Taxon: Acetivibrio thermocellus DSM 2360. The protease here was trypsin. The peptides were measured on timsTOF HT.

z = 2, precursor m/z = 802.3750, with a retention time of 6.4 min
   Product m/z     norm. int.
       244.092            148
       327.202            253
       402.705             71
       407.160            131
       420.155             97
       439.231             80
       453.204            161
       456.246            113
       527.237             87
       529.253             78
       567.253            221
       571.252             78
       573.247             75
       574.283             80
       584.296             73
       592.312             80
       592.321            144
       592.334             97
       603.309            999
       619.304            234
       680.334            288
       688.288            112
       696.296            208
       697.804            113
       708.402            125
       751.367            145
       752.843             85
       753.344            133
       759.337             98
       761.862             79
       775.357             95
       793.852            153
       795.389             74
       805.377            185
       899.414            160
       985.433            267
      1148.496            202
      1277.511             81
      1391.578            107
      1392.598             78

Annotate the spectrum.
y_3 +YDR (453.204); y_4 +N (567.253); y_5 +L (680.334); y_6 +A (751.367); y_8 +SM[Oxidation] (985.433); y_9 +Y (1148.496); y_11 +NE (1391.578); y_11^2 (696.296); y_12^2 +L (752.843); b_3 +VLN (327.202); b_4 +E (456.246); b_5 +Y (619.304); p-NH3^2 (793.852); internal NE (244.092); y_12^2+i (753.344)

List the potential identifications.
VLNEYSM[Oxidation]ALNYDR
Conf.: firm, 99%

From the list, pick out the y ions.
y3, y4, y5, y6, y8, y9, y11 and y12.

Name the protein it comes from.
ABC-type uncharacterized transport system (Cthe_2708, A3DIX8), residues 271 to 283.